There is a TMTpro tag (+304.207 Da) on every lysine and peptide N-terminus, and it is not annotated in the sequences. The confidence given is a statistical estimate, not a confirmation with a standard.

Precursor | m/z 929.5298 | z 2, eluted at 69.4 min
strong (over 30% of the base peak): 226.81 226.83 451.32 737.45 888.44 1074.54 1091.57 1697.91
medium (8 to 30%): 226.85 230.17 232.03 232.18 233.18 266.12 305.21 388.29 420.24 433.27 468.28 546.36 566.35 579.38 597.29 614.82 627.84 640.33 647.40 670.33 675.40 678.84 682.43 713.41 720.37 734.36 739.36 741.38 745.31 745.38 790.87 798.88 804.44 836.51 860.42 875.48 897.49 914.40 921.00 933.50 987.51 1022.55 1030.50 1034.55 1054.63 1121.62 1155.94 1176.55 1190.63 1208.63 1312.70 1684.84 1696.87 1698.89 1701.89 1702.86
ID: QLEEAFVSAQK (very high, 99%)
Theoretical neutral mass: 1857.0493 Da
Cleavages seen: 10 of 10
Observed mass: 1857.045 Da
Order not fixed by the main ion series: none
Peak assignments:
305.21,cleaved tag
433.27,b1
451.32,y1
546.36,b2
579.38,y2
647.40,a3
675.40,b3
737.45,y4
804.44,b4
836.51,y5
875.48,b5
1022.55,b6
1054.63,y7
1121.62,b7
1190.63,b8-H2O
1208.63,b8
1312.70,y9
Likely interfering peptide: DGYTFVSHQQEVGTGYFDK, 3+, precursor 929.47. Ions: y2 566.35, y3 713.41, b4 741.38, b5 888.44, y5 933.50, b6 987.51, y6 1034.55, b7 1074.54, y7 1091.57

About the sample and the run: Protein cleavage by trypsin. The measurements were made on Orbitrap Fusion Lumos.